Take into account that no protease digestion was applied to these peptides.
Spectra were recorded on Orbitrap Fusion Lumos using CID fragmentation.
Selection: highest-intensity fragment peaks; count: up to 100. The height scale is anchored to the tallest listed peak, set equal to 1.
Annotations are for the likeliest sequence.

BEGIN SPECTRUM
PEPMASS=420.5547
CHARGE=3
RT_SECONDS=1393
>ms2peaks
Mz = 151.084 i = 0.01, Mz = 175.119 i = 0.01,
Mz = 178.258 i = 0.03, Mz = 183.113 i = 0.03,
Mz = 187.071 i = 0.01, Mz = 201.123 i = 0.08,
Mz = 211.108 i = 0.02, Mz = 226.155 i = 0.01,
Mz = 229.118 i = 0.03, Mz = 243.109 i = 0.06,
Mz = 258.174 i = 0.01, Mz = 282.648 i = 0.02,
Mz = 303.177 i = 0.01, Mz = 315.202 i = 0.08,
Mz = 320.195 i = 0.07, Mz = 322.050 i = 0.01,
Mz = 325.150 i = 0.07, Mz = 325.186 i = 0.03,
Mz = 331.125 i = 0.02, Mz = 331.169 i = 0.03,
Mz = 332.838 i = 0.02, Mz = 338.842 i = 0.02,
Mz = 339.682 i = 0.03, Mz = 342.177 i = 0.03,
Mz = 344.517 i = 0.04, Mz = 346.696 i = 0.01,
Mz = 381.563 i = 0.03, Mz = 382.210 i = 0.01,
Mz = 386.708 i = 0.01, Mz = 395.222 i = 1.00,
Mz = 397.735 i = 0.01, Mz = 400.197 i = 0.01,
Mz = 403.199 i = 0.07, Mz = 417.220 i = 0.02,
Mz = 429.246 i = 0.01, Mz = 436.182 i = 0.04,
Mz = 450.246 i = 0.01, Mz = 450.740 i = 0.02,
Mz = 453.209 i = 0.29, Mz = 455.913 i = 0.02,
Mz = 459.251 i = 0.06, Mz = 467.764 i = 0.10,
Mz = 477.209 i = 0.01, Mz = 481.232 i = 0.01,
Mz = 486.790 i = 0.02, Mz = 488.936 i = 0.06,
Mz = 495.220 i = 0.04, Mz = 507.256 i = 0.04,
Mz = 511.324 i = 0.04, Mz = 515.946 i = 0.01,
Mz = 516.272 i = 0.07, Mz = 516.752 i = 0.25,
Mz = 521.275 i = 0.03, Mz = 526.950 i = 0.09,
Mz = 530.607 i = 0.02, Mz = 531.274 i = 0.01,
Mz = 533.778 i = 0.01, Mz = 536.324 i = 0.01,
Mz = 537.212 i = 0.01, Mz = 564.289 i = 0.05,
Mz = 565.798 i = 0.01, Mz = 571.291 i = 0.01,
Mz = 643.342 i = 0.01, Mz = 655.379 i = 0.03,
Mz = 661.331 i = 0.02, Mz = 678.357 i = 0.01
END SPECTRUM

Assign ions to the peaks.
175.119 -> y1, 201.123 -> a2, 211.108 -> b2-H2O, 226.155 -> int PK, 229.118 -> b2, 243.109 -> int NQ, 282.648 -> y4++, 303.177 -> y2, 325.150 -> b3-H2O, 339.682 -> b6-H2O++, 342.177 -> int VNQ, 344.517 -> y8+++, 346.696 -> y5++, 386.708 -> y6-NH3++, 395.222 -> y6++, 400.197 -> y3-NH3, 417.220 -> y3, 450.740 -> y7-NH3++, 453.209 -> b4-H2O, 459.251 -> y7++, 516.272 -> y8++, 564.289 -> y4, 678.357 -> b6-H2O

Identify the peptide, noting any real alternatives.
EVNQPKFNQR
Estimated confidence: 0.99